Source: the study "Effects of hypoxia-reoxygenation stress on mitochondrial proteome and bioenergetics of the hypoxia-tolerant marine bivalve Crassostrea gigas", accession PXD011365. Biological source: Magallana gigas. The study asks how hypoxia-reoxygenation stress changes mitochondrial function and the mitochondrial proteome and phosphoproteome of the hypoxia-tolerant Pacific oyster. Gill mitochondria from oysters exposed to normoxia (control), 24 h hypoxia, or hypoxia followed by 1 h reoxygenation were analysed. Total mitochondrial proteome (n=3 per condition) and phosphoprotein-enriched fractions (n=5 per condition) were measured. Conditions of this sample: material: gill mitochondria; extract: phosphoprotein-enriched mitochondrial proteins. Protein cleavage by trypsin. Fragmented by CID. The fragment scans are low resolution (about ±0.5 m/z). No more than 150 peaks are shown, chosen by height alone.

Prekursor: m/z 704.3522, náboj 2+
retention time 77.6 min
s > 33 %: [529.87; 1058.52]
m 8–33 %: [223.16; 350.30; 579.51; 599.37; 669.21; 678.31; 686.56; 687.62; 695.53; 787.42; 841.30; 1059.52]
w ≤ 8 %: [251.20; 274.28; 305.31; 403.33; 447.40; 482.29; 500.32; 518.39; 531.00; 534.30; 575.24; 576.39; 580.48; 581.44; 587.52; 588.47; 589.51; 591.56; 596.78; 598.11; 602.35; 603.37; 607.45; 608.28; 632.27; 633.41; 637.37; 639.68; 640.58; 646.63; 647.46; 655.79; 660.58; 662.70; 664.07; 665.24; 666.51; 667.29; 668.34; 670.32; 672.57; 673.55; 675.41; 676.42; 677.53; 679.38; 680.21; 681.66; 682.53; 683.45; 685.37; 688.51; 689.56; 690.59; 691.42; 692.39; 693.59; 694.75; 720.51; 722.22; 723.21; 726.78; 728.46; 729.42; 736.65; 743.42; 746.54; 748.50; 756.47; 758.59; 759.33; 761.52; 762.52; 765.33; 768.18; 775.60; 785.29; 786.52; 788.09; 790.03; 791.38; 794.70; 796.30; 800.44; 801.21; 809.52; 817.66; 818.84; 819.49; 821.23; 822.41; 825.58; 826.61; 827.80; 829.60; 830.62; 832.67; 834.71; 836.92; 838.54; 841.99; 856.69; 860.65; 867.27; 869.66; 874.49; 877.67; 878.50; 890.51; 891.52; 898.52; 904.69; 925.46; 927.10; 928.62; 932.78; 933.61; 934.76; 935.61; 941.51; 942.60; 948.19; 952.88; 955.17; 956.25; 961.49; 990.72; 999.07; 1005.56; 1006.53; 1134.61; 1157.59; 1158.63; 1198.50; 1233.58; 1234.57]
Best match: SYVPAEQVMEVR
Match probability: 99%
PTMs: none
Formula: C61H98N16O20S
Calculated monoisotopic mass: 1406.6864 Da
Matched intensity: 47%
Cleavage: one end was not made by the enzyme
Stretches of unproven order: S1-Y2, E10-R12
Peak labels: 403.33 is y3; 534.30 is y4; 633.41 is y5; 761.52 is y6; 890.51 is y7; 961.49 is y8; 1058.52 is y9; 529.87 is y9^2; 1157.59 is y10; 579.51 is y10^2; 251.20 is b2; 350.30 is b3; 647.46 is b6; 874.49 is b8; 1005.56 is b9; 500.32 is b5-18; 223.16 is a2; 695.53 is parent-18^2; 891.52 is y7 iso1; 1006.53 is b9 iso1; 1059.52 is y9 iso1; 1158.63 is y10 iso1